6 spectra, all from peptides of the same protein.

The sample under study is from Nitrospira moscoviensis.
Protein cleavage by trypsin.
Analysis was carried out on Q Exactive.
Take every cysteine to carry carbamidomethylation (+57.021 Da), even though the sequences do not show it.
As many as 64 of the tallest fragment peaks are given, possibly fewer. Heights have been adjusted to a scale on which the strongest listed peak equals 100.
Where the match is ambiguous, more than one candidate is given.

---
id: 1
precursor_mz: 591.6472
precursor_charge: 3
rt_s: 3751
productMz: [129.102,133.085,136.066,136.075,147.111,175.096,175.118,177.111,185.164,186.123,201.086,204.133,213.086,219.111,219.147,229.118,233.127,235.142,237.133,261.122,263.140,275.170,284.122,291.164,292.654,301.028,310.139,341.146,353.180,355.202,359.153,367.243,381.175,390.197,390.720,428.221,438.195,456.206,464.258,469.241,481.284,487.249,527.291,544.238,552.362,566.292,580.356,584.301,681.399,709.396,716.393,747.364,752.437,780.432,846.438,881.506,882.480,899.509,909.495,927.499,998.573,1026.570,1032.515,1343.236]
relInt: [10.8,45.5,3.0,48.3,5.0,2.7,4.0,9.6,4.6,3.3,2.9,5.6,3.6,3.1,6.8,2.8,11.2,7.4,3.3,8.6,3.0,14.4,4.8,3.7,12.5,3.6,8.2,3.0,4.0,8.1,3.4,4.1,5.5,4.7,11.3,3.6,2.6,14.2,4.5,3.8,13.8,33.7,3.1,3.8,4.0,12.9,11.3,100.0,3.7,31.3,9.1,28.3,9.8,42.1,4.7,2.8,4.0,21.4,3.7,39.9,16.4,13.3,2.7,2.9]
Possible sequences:
* RPLNVEAFVYPPDAGK (almost certain)
Fragment ions:
  129.102 y1-H2O
  136.075 imm(Y)
  147.111 y1
  175.118 b3-H2O 2+
  186.123 y2-H2O
  201.086 internal-EA
  204.133 y2
  213.086 internal-PD
  219.111 internal-AF
  229.118 internal-VE
  233.127 internal-YP-CO
  235.142 internal-VY-CO
  237.133 b2-NH3
  261.122 internal-YP
  263.140 internal-VY
  275.170 y3
  284.122 internal-PDA
  292.654 y6 2+
  310.139 internal-PPD
  341.146 internal-PDAG
  355.202 b6 2+
  367.243 b3
  381.175 internal-PPDA
  390.197 y4
  390.720 b7 2+
  438.195 internal-PPDAG
  464.258 b8 2+
  469.241 y5-H2O
  481.284 b4
  487.249 y5
  552.362 a5
  566.292 y6-H2O
  580.356 b5
  584.301 y6
  681.399 a6
  709.396 b6
  747.364 y7
  752.437 a7
  780.432 b7
  846.438 y8
  899.509 a8
  909.495 b8-H2O
  927.499 b8
  998.573 a9
  1026.570 b9

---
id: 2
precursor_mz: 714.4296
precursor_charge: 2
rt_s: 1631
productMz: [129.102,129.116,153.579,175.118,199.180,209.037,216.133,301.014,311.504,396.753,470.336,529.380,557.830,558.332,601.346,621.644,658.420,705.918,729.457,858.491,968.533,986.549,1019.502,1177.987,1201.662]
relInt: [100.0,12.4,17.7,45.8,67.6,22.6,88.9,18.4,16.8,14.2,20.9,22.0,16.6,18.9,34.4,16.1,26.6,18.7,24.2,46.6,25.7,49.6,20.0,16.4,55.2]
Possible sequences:
* LISKQEAEIIKR (almost certain)
Fragment ions:
  175.118 y1
  199.180 a2
  216.133 internal-SK
  529.380 y4
  557.830 y9 2+
  558.332 y9 2+ iso1
  601.346 y10 2+
  658.420 y5
  705.918 parent-NH3 2+
  729.457 y6
  858.491 y7
  986.549 y8

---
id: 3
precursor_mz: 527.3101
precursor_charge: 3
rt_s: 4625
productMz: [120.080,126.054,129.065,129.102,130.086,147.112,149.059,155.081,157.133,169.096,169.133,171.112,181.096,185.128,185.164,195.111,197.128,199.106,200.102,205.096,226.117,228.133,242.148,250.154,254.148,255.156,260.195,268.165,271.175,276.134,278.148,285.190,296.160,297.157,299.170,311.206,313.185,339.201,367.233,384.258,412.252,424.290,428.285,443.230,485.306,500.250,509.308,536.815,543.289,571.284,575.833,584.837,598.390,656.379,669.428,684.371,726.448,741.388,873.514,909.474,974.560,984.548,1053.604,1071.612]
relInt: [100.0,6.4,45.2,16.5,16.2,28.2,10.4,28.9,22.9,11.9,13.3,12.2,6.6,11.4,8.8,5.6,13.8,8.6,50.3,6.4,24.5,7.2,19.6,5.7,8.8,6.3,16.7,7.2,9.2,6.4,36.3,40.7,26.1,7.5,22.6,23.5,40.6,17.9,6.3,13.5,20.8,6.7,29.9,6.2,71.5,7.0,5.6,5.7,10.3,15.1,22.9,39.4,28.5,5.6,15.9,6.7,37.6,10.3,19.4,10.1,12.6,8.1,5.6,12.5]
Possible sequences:
* AGAIVPPTFGALGPAIK (almost certain)
Fragment ions:
  120.080 imm(F)
  129.065 b2
  129.102 y1-H2O
  130.086 y1-NH3
  147.112 y1
  155.081 internal-GP
  157.133 internal-AI-CO
  169.096 internal-PA
  169.133 internal-VP-CO
  171.112 internal-LG
  181.096 internal-PT-H2O
  185.128 internal-AI
  195.111 internal-PP
  197.128 internal-VP
  199.106 internal-PT
  200.102 b3
  205.096 internal-FG
  226.117 internal-GPA
  242.148 internal-GAI
  260.195 y2
  268.165 internal-LGP
  276.134 internal-FGA
  278.148 internal-PPT-H2O
  285.190 a4
  296.160 internal-PPT
  299.170 internal-GALG
  313.185 b4
  339.201 internal-ALGP
  384.258 a5
  412.252 b5
  428.285 y4
  443.230 internal-PPTF
  485.306 y5
  500.250 internal-PPTFG
  509.308 b6
  571.284 internal-PPTFGA
  575.833 y12-H2O 2+
  584.837 y12 2+
  598.390 y6
  669.428 y7
  726.448 y8
  873.514 y9
  974.560 y10
  1053.604 y11-H2O
  1071.612 y11

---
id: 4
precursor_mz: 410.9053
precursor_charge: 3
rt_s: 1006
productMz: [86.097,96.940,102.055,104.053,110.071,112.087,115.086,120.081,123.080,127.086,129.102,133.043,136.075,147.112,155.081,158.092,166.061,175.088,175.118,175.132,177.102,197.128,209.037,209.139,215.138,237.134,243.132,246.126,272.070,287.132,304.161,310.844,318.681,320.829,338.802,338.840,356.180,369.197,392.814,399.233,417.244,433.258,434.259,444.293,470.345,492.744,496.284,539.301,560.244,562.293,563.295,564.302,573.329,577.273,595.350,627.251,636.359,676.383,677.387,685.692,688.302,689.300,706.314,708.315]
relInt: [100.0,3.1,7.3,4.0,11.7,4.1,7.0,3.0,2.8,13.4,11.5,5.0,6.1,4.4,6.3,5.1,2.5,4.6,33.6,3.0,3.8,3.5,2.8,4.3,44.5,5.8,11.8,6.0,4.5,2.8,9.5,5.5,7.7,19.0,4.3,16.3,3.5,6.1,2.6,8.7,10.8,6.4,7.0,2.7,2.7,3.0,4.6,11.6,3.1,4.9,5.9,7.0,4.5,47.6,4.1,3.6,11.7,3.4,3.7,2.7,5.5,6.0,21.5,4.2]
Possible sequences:
* KNVGPVPGIGHR (almost certain)
Fragment ions:
  86.097 imm(L/I)
  110.071 imm(H)
  112.087 imm(R-NH3)
  158.092 y1-NH3
  175.118 y1
  318.681 y6 2+
  369.197 y3
  399.233 b4
  496.284 b5
  539.301 y5
  595.350 b6
  636.359 y6

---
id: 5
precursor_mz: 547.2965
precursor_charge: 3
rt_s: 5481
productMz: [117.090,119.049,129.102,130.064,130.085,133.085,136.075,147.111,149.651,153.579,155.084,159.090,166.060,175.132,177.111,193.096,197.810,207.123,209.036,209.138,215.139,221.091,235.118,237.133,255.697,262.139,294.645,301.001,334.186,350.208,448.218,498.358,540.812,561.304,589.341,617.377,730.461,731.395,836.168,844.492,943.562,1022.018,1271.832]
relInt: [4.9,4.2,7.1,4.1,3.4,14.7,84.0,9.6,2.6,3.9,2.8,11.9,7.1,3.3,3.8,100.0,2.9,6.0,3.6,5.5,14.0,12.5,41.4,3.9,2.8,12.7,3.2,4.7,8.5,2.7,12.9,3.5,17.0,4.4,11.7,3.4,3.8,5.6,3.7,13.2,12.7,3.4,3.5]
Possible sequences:
* GYEIPHVIGLLWDK (almost certain)
Fragment ions:
  129.102 y1-H2O
  130.085 y1-NH3
  136.075 imm(Y)
  147.111 y1
  159.090 imm(W)
  193.096 a2
  207.123 internal-PH-CO
  209.138 internal-HV-CO
  221.091 b2
  235.118 internal-PH
  237.133 internal-HV
  262.139 y2
  334.186 internal-PHV
  448.218 y3
  540.812 y9 2+
  561.304 y4
  589.341 y10 2+
  617.377 internal-PHVIGL
  731.395 y6
  844.492 y7
  943.562 y8

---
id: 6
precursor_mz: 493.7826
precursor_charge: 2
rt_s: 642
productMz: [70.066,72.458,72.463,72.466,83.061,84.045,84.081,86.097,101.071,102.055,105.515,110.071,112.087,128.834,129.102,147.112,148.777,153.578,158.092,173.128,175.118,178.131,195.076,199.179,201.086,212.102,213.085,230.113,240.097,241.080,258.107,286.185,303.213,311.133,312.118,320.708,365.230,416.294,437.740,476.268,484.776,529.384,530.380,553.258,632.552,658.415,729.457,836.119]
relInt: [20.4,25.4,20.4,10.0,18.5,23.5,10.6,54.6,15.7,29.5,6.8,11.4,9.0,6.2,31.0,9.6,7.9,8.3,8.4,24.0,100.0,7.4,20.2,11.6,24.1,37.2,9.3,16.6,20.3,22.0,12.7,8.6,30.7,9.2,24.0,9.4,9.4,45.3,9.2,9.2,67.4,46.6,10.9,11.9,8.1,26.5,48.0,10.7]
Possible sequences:
* QEAEIIKR (almost certain)
Fragment ions:
  84.045 imm(E-H2O)
  84.081 imm(K-NH3)
  86.097 imm(L/I)
  101.071 a1
  102.055 imm(E)
  112.087 imm(R-NH3)
  158.092 y1-NH3
  175.118 y1
  201.086 internal-EA
  230.113 a2
  240.097 b2-H2O
  241.080 b2-NH3
  258.107 b2
  286.185 y2-NH3
  303.213 y2
  311.133 b3-H2O
  312.118 b3-NH3
  320.708 y5-H2O 2+
  365.230 y6 2+
  416.294 y3
  484.776 parent-H2O 2+
  529.384 y4
  553.258 b5-H2O
  658.415 y5
  729.457 y6

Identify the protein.
ATP citrate lyase, alpha subunit (aclA, A0A0K2G940).

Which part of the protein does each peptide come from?
RPLNVEAFVYPPDAGK (35-50), AGAIVPPTFGALGPAIK (296-312), GYEIPHVIGLLWDK (381-394), LISKQEAEIIKR (396-407), QEAEIIKR (400-407), KNVGPVPGIGHR (480-491).

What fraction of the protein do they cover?
Sequence coverage: 71/606 residues, 12%.